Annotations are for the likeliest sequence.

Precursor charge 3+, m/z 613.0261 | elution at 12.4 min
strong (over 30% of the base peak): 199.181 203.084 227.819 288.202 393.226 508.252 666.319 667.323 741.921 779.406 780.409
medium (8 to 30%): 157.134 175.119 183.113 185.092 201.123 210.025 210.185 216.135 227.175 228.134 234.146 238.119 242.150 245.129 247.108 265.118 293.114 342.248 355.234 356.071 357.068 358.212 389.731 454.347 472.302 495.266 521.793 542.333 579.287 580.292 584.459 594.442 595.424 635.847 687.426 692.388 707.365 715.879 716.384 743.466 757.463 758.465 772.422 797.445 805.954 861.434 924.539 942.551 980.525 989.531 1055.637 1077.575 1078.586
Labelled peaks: y1 175.119, a2 199.181, b2 227.175, y2 288.202, b3 355.234, y9++ 521.793, y11++ 635.847, y12++ 692.388, y13++ 741.921, y14-NH3++ 797.445, y14++ 805.954
Sequence: LLQVLDLALANNRDLR [0.90]
PTMs: none | Monoisotopic mass: 1836.0581 Da | Precursor mass error: -0.9 ppm | Cleavages seen: 7 of 15 | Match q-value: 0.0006 | Observed mass: 1836.056 Da
Likely co-fragmented peptide: SKPFLIAPSILSADFAR/3 at m/z 611.68, with b2 216.135, y3 393.226, y4 508.252, y5 579.287, y6 666.319, b7 757.463, y7 779.406

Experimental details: The protein sample was treated with trypsin for digestion. Spectrometer: Orbitrap Exploris 240.